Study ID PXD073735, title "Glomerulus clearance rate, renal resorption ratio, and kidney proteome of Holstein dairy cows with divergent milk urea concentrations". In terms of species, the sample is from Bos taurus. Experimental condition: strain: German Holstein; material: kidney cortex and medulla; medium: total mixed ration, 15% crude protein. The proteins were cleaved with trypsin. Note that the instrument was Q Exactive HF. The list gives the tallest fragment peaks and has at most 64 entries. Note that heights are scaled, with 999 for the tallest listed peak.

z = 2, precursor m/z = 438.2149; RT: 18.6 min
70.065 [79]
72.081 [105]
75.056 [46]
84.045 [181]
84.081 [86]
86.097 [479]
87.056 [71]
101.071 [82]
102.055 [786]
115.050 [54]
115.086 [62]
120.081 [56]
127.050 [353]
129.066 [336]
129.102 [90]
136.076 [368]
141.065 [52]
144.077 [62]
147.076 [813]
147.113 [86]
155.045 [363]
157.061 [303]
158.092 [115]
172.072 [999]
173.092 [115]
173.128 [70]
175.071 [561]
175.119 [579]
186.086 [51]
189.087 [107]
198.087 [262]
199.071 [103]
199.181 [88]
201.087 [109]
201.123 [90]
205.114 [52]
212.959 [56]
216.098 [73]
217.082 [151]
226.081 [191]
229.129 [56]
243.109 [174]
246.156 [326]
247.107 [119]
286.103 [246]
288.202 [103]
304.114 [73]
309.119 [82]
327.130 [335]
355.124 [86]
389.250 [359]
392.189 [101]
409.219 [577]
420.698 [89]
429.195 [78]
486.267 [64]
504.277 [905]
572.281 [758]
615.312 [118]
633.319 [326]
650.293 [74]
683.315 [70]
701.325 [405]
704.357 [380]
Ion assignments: 84.045 is E-H2O immonium, 86.097 is L/I immonium, 87.056 is N immonium, 102.055 is E immonium, 144.077 is a2, 155.045 is b2-NH3, 158.092 is y1-NH3, 172.072 is b2, 175.119 is y1, 226.081 is b3-NH3, 243.109 is b3, 288.202 is y2, 355.124 is b4-NH3, 389.250 is y3, 486.267 is y4-H2O, 504.277 is y4, 615.312 is y5-H2O, 633.319 is y5, 704.357 is y6
First choice: GNAEDTLR
Confidence: very high
Modifications: none
Molecular formula: C34H58N12O15
Precursor mass error: +0.9 ppm
Explained intensity: 43%
Bonds covered: 6 of 7
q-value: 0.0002
Protein match: Plectin (PLEC, A0A3Q1MRS3)
Protein positions: 2120-2127
Precursor neutral mass: 874.415 Da
Probably co-isolated: SSEYYAR/2 at m/z 438.20, with 175.071 is b2, 246.156 is y2, 304.114 is b3, 409.219 is y3, 572.281 is y4, 701.325 is y5